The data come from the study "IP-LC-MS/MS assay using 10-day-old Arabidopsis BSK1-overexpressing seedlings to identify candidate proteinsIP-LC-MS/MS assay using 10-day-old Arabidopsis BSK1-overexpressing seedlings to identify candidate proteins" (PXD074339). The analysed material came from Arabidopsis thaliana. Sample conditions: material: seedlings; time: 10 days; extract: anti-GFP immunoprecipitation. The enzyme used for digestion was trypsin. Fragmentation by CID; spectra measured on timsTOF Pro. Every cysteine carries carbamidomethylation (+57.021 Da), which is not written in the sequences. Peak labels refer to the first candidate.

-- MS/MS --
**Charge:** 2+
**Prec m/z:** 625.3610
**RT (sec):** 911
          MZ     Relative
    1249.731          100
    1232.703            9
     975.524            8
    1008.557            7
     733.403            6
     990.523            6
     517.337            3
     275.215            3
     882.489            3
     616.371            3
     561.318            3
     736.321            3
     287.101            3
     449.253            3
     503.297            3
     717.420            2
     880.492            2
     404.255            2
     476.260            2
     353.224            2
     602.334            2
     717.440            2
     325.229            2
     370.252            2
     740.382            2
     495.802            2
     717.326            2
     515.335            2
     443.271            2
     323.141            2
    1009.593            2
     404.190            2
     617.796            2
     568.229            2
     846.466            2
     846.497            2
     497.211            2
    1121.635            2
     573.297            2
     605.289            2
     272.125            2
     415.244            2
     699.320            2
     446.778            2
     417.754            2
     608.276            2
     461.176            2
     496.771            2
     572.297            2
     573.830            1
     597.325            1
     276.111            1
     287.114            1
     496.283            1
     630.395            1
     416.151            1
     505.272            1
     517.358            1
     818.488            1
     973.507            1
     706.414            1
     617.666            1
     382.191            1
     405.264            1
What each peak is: 275.215 [y2], 404.255 [y3], 517.337 [y4], 717.420 [y6], 880.492 [y7], 1008.557 [y8], 1121.635 [y9], 561.318 [y9^2+], 370.252 [b3], 733.403 [b6], 846.466 [b7], 975.524 [b8], 990.523 [y8-18], 353.224 [b3-17], 818.488 [a7], 616.371 [parent-18^2+], 1249.731 [parent]
Proposed sequence: KIQYAEIEKK
Match probability: 90%
Modifications: none
Molecular formula: C57H96N14O17
Monoisotopic mass: 1248.7078 Da
Intensity explained: 64%
Backbone bonds with an ion: 7 of 9
Neutral mass: 1248.707 Da